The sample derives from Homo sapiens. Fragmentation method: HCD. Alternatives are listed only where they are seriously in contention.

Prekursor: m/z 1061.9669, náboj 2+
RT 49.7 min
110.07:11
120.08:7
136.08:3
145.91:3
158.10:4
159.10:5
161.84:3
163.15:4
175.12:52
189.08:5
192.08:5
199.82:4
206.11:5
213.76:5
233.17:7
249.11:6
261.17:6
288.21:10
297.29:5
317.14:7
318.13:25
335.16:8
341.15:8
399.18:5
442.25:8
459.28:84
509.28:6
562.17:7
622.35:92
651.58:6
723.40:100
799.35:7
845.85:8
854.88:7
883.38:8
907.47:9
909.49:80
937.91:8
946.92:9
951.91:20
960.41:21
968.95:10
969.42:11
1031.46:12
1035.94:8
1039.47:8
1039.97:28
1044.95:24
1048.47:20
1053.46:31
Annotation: precursor-NH3^2 1053.46
Possible peptides:
1. (ac)-HQYWPDQGC(cam)WTYGNIR (confidence 60%)